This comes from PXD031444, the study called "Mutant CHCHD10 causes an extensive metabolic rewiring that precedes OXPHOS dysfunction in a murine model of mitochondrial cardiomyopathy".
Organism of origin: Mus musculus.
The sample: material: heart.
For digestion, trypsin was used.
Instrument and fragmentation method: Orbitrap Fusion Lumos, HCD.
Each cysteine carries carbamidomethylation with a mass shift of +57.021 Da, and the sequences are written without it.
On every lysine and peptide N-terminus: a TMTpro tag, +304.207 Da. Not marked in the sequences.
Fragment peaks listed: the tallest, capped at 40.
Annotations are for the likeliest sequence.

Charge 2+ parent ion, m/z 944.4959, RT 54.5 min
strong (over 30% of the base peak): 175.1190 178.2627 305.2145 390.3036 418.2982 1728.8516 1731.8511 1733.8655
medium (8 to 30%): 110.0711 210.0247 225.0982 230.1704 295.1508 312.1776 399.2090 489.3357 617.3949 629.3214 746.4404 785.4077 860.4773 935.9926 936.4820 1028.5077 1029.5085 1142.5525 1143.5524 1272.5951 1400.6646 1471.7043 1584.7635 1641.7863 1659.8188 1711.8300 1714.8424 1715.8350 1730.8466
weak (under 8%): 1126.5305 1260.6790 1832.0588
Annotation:
  175.1190 y1 +R
  312.1776 y2 +H
  399.2090 y3 +S
  629.3214 y5 +MV
  785.4077 y7 +GV
  1028.5077 y9 +GW
  1142.5525 y10 +N
  418.2982 b1 +L
  489.3357 b2 +A
  617.3949 b3 +Q
  746.4404 b4 +E
  860.4773 b5 +N
  295.1508 y2-NH3
  390.3036 a1
  110.0711 H immonium
  305.2145 tag ion
Ranking:
#1 LAQENGWGVMVSHR: 99%
Elemental formula: C76[13C]7H131N23[15N]2O23S | Monoisotopic mass: 1886.9746 Da | Explained intensity: 37% | Bond coverage: 10 of 13 | Neutral mass: 1886.977 Da | Order not shown by the fragments: G6-W7, G8-V9, M10-V11